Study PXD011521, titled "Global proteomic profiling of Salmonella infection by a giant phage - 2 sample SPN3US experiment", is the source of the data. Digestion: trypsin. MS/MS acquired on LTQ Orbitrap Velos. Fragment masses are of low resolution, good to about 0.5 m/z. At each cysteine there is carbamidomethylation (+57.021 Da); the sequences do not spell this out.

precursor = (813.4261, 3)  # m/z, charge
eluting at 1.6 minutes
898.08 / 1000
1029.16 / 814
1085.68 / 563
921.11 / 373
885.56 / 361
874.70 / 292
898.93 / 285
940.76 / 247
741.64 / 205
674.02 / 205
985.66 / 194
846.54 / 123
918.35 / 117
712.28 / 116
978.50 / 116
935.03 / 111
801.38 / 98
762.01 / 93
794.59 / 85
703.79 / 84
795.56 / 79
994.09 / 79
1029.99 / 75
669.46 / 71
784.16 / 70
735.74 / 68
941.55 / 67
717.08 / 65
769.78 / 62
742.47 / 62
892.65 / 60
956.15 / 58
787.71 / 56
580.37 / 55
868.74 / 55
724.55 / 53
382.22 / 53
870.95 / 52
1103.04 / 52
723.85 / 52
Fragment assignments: {"1029.16": "y_18++", "1085.68": "y_19++", "921.11": "y_16++", "885.56": "y_15++", "985.66": "y_17++", "801.38": "a_7", "762.01": "y_20+++", "669.46": "b_6", "580.37": "b_5-H2O", "382.22": "b_3"}
Proposed peptide: (ac)-LLLSEACPLILDYHVALDNAR [very low]